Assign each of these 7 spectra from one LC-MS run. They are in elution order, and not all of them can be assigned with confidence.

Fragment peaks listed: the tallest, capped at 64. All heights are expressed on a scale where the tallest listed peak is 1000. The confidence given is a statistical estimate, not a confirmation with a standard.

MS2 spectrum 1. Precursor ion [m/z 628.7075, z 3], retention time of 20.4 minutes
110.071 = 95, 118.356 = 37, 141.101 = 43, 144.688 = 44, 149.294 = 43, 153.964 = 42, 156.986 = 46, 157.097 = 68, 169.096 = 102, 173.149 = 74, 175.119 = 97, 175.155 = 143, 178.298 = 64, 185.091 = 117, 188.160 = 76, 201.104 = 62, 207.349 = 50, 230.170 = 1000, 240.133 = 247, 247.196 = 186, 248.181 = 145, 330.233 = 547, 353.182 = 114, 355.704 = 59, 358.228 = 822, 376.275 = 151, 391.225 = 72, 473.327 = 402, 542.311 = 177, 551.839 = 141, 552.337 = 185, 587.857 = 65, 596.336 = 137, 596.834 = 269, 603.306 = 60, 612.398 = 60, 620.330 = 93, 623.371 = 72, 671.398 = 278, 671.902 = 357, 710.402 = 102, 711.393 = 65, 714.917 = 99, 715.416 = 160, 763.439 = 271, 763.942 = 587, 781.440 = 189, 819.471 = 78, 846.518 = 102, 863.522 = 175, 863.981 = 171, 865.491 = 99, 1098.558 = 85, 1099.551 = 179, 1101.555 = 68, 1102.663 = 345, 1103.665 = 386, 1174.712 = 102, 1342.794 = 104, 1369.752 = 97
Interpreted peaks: 376.275 = y1 +K(+229.16); 473.327 = y2 +P; 1102.663 = y8; 551.839 = y8^2; 671.398 = y11^2 +PAA; 714.917 = y12^2 +S; 763.439 = y13^2 +P; 358.228 = b1 +(+229.16)-Q; 542.311 = b3 +PS; 710.402 = b5 +PA; 781.440 = b6 +A; 612.398 = y3-17; 846.518 = y5-17; 330.233 = a1; 240.133 = internal PAA; 353.182 = internal PSPA; 110.071 = imm H; 230.170 = intact tag; 552.337 = y8^2 13C; 671.902 = y11^2 13C; 715.416 = y12^2 13C; 763.942 = y13^2 13C; 1103.665 = y8 13C
Sequence: (+229.16)-QPSPAAPAAPHRPK(+229.16) selected as M+1
Confidence in the match: 0.99
Backbone bonds with an ion: 7 of 13
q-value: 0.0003
Protein match: Zinc finger protein 48 (Znf48, Q3US17)

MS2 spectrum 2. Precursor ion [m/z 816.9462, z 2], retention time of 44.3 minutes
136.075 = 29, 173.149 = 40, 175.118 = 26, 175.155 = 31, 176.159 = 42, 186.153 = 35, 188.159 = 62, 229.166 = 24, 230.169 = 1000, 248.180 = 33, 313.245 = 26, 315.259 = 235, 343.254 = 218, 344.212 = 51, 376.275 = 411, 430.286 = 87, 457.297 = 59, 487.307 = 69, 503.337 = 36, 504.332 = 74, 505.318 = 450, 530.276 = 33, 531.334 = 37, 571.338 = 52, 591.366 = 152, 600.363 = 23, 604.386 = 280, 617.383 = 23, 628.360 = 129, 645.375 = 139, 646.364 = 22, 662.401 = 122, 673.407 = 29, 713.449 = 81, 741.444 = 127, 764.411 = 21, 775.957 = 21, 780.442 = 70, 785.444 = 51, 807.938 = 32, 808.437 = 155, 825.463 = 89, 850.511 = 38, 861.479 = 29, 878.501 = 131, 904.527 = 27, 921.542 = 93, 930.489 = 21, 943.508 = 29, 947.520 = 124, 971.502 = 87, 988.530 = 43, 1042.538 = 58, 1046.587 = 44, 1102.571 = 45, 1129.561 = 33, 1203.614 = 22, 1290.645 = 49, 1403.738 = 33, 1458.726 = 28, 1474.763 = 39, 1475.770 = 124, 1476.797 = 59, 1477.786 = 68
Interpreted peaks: 376.275 = y1 +K(+229.16); 504.332 = y2 +Q; 591.366 = y3 +S; 662.401 = y4 +A; 825.463 = y5 +Y; 988.530 = y6 +Y; 1102.571 = y7 +N; 1203.614 = y8 +T; 1290.645 = y9 +S; 343.254 = b1 +(+229.16)-I; 430.286 = b2 +S; 531.334 = b3 +T; 645.375 = b4 +N; 808.437 = b5 +Y; 971.502 = b6 +Y; 1042.538 = b7 +A; 1129.561 = b8 +S; 487.307 = y2-17; 315.259 = a1; 503.337 = a3; 617.383 = a4; 780.442 = a5; 943.508 = a6; 807.938 = precursor-18^2; 136.075 = imm Y; 230.169 = intact tag
Sequence: (+229.16)-ISTNYYASQK(+229.16)
Confidence in the match: 0.90
Backbone bonds with an ion: 9 of 9
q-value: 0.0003

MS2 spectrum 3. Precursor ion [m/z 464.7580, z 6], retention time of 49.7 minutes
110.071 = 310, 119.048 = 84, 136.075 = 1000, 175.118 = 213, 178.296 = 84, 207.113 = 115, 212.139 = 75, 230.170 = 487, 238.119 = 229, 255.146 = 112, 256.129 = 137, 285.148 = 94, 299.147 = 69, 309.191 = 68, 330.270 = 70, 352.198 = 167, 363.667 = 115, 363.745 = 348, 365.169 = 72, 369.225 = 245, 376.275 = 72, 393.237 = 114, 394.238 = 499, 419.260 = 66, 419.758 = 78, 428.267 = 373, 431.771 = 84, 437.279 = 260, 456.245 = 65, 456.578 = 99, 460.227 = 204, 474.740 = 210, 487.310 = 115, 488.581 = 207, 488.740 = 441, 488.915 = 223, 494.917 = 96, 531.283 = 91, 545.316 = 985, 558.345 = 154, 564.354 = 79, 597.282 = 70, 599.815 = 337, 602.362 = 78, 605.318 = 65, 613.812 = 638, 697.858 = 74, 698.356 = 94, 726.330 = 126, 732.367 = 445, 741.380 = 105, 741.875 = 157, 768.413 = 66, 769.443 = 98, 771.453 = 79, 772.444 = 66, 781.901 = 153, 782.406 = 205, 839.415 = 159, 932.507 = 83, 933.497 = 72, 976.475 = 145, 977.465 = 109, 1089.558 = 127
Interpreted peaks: 175.118 = y1 +R; 369.225 = y3 +PP; 363.745 = y4^2 +K(+229.16); 428.267 = y5^2 +E; 545.316 = y7^2 +YA; 460.227 = b2 +(+229.16)-DD; 597.282 = b3 +H; 299.147 = b3^2; 726.330 = b4 +E; 363.667 = b4^2; 839.415 = b5 +L; 976.475 = b6 +H; 488.740 = b6^2; 1089.558 = b7 +I; 613.812 = b8^2 +H; 697.858 = b10^2 +PA; 741.380 = b11^2 +S; 255.146 = y2-17; 352.198 = y3-17; 419.260 = y5-18^2; 419.758 = y5-17^2; 732.367 = b11-18^2; 781.901 = b12-18^2; 238.119 = internal PAS-18; 256.129 = internal PAS; 487.310 = internal EK(+229.16); 558.345 = internal AEK(+229.16); 110.071 = imm H; 136.075 = imm Y; 230.170 = intact tag; 698.356 = b10^2 13C; 741.875 = b11^2 13C; 782.406 = b12-18^2 13C
Sequence: (+229.16)-DDHELHIHPASVLYAEK(+229.16)PPR selected as M+1
Confidence in the match: 0.99
Backbone bonds with an ion: 14 of 19
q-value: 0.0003

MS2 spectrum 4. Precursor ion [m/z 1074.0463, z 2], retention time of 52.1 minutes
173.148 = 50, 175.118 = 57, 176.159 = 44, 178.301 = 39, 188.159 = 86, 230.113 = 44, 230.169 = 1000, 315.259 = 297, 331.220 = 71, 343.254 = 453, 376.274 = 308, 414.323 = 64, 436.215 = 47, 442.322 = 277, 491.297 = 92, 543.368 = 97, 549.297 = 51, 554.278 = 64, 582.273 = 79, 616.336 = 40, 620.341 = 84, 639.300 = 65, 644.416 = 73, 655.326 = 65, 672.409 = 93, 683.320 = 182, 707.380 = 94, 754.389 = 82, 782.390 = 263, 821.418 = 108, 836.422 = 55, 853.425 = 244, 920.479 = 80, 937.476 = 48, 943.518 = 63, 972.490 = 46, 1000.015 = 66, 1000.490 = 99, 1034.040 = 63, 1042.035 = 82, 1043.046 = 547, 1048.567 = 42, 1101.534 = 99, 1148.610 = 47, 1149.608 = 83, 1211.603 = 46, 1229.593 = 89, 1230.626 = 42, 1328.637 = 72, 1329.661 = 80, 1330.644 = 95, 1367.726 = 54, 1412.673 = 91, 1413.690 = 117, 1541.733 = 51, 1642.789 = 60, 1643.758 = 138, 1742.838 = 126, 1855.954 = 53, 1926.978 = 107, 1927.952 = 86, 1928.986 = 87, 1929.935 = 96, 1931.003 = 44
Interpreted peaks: 175.118 = y1 +R; 436.215 = y4 +SSS; 549.297 = y5 +L; 620.341 = y6 +A; 1328.637 = y13; 343.254 = b1 +(+229.16)-L; 442.322 = b2 +V; 543.368 = b3 +T; 672.409 = b4 +E; 1211.603 = b9; 315.259 = a1; 414.323 = a2; 644.416 = a4; 230.169 = intact tag
Sequence: (+229.16)-LVTEM(+15.99)GTYATQSALSSSR
Confidence in the match: 0.99
Backbone bonds with an ion: 10 of 17
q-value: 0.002

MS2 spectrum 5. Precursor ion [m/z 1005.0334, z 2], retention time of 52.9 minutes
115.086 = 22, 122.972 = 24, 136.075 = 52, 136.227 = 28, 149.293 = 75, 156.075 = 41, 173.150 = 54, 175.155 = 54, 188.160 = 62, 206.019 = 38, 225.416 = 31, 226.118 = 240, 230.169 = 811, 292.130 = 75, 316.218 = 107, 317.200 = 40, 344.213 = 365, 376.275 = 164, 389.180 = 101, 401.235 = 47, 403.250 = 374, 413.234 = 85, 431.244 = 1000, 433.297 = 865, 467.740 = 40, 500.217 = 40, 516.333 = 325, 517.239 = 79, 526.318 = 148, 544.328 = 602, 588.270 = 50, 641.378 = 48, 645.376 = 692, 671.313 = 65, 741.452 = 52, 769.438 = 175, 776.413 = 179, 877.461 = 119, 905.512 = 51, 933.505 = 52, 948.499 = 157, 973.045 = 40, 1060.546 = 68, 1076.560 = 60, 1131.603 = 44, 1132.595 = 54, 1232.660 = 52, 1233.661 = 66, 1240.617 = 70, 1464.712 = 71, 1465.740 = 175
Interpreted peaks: 376.275 = y1 +K(+229.16); 433.297 = y2 +G; 645.376 = y4 +PD; 776.413 = y5 +M; 877.461 = y6 +T; 948.499 = y7 +A; 1076.560 = y8 +Q; 344.213 = b1 +(+229.16)-N; 431.244 = b2 +S; 544.328 = b3 +L; 641.378 = b4 +P; 769.438 = b5 +Q; 1131.603 = b8 +YQA; 413.234 = b2-18; 526.318 = b3-18; 316.218 = a1; 403.250 = a2; 516.333 = a3; 226.118 = internal PQ; 292.130 = internal QY; 389.180 = internal PQY; 517.239 = internal PQYQ; 136.075 = imm Y; 230.169 = intact tag
Sequence: (+229.16)-NSLPQYQATMPDGK(+229.16) selected as M+1
Confidence in the match: 0.99
Backbone bonds with an ion: 12 of 13
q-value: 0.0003

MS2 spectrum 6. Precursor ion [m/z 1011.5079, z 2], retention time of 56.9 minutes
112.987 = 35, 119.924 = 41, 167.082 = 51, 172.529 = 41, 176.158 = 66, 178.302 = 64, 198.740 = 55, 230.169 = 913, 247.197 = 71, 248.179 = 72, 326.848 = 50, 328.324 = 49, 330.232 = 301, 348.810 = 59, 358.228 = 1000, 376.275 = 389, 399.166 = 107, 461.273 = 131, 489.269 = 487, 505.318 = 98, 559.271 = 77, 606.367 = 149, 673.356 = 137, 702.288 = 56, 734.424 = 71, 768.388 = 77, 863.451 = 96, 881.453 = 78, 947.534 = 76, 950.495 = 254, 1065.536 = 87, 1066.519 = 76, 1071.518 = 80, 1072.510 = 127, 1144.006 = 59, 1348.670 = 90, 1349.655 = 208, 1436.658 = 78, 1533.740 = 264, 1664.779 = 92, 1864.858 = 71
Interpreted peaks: 376.275 = y1 +K(+229.16); 505.318 = y2 +E; 606.367 = y3 +T; 734.424 = y4 +Q; 950.495 = y6 +SE; 1065.536 = y7 +D; 1348.670 = y9 +PW; 358.228 = b1 +(+229.16)-Q; 489.269 = b2 +M; 673.356 = b4 +PS; 1071.518 = b7 +PWD; 330.232 = a1; 461.273 = a2; 399.166 = internal PWD; 230.169 = intact tag
Sequence: (+229.16)-QMPSPWDSEQTEK(+229.16) selected as M+1
Confidence in the match: 0.99
Backbone bonds with an ion: 9 of 12
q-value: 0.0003
Protein match: PHD finger protein 12 (Phf12, Q5SPL2)

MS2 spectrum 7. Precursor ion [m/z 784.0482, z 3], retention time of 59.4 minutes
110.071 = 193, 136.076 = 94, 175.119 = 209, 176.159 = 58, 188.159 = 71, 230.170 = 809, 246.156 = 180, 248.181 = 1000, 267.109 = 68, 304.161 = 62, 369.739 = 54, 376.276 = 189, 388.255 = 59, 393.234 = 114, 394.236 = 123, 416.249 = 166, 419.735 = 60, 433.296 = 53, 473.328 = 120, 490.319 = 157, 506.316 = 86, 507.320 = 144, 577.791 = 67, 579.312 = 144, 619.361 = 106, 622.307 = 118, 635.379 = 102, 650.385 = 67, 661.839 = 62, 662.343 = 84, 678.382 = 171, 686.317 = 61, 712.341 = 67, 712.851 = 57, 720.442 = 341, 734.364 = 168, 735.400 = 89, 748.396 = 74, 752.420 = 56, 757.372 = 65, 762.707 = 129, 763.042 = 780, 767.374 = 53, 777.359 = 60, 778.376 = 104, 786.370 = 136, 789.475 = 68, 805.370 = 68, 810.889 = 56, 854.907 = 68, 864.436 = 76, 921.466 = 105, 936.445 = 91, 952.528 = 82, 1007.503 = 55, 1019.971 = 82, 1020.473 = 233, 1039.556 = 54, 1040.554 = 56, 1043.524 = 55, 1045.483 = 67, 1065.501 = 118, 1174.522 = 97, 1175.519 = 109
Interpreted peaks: 376.276 = y1 +K(+229.16); 433.296 = y2 +G; 490.319 = y3 +G; 619.361 = y4 +E; 789.475 = y6 +GL; 952.528 = y7 +Y; 1039.556 = y8 +S; 622.307 = b3 +(+229.16)-DW(+3.99)S; 1045.483 = b6 +YPY; 1174.522 = b7 +E; 778.376 = precursor-17^3; 110.071 = imm H; 136.076 = imm Y; 230.170 = intact tag; 1040.554 = y8 13C; 1175.519 = b7 13C
Sequence: (+229.16)-DW(+3.99)SYPYEHSYGLEGGK(+229.16)
Confidence in the match: 0.70

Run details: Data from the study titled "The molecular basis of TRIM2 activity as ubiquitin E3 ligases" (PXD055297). The study covers Homo sapiens and Mus musculus. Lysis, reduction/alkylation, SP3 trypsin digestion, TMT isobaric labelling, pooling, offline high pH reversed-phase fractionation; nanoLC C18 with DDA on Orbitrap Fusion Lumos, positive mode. Sample details: method: TMT isobaric labelling, high pH reversed-phase fractionation, nanoLC-MS/MS DDA; fraction: fraction 11. Digested with trypsin. The method of fragmentation was HCD.